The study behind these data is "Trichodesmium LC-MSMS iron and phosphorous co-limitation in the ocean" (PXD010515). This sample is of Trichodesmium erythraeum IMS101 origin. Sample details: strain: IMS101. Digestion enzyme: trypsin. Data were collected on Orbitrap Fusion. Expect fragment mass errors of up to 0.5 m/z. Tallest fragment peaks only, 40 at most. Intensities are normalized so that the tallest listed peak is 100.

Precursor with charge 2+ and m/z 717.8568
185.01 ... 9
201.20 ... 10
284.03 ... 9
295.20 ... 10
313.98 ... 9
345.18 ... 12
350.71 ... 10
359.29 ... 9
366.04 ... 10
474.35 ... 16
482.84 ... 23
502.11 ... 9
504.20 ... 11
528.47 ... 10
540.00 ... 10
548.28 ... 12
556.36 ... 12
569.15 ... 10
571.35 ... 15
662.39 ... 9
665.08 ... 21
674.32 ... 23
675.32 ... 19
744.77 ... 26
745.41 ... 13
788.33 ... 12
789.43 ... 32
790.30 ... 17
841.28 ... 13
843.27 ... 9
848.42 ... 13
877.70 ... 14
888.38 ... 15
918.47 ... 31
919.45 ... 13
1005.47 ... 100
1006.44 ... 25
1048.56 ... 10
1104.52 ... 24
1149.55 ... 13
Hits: {"GATTVSEN[Deamidated]SVEAIR": 0.95}
Elemental formula: C58H99N17O25 | Error: -0.5 ppm | Explained intensity: 43% | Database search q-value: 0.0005 | Organism: Trichodesmium erythraeum | Neutral mass: 1433.699 Da | Order taken from the database: G1-T4, V10-E11, A12-R14
Peaks accounted for: 359.29 y3, 674.32 y6, 789.43 y7, 790.30 y7 iso1, 848.42 b9, 918.47 y8, 919.45 y8 iso1, 1005.47 y9, 1006.44 y9 iso1, 1104.52 y10